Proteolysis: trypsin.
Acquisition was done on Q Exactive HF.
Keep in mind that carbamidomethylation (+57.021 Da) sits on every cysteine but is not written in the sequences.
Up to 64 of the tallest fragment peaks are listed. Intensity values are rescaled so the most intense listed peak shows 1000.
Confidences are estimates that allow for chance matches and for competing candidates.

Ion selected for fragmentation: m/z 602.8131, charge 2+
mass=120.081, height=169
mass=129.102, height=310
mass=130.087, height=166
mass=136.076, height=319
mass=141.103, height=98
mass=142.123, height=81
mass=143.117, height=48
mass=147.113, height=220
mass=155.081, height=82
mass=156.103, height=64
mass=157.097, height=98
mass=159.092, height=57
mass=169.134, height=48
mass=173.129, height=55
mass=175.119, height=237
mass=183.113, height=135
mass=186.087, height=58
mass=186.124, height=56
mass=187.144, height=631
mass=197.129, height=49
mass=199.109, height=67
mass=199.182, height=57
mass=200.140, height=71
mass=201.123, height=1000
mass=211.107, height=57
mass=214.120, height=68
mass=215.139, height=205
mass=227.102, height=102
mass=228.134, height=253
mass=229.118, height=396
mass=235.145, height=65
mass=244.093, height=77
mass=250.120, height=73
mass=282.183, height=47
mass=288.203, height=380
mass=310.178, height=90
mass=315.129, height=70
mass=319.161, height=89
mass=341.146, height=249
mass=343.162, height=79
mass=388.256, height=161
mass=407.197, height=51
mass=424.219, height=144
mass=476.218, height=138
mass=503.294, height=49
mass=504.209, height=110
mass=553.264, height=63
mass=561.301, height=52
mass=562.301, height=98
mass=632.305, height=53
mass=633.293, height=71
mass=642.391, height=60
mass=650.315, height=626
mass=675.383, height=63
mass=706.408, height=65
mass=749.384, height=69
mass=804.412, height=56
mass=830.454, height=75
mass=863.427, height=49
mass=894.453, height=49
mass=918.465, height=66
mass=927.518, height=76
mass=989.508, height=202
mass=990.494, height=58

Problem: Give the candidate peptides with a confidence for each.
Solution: DLLNVPENYK [confident, 99%]

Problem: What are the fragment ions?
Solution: y1-H2O 129.102 | y1-NH3 130.087 | immonium Y 136.076 | y1 147.113 | a2 201.123 | b2-H2O 211.107 | b2 229.118 | y2 310.178 | internal-PEN 341.146 | y3-NH3 407.197 | y3 424.219 | internal-PENY 504.209 | y4 553.264 | y5-H2O 632.305 | y5-NH3 633.293 | y5 650.315 | y6 749.384 | y7 863.427

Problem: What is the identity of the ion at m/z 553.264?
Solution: The peak at m/z 553.264 belongs to y4, i.e. the last 4 residues (ENYK), charge 1+.

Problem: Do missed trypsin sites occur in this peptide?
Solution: Zero missed sites.

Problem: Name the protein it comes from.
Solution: Phosphoserine aminotransferase (serC, B4ET24, Proteus mirabilis), residues 59 to 68.